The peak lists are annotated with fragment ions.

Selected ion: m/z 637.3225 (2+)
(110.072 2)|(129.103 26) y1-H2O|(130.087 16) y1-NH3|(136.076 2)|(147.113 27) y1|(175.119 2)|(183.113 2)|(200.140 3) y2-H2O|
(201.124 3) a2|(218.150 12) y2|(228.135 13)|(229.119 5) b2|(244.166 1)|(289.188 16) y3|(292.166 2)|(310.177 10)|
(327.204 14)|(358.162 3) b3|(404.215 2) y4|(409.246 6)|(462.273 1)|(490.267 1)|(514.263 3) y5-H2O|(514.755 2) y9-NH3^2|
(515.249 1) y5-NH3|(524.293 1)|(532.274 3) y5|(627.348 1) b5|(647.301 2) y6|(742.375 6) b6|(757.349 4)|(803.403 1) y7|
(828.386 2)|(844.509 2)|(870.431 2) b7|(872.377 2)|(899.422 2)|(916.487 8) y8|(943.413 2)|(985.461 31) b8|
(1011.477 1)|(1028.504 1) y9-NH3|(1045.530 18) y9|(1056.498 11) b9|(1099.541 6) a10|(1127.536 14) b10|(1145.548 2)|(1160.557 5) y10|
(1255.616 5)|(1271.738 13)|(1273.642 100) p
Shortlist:
- LDELRDQDAAK [99%]
Modifications: none
Elemental formula: C52H88N16O21
Calculated mass: 1272.6310 Da
Mass error: -0.4 ppm
Intensity explained: 79%
Bond coverage: 10 of 10
Residues the ladder does not order: none

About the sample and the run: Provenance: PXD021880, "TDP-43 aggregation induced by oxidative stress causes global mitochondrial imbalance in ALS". The sample analysed here came from Mus musculus. The proteins had been digested by trypsin. Instrument | Q Exactive HF. Note that fragments of known charge are reported as if singly charged.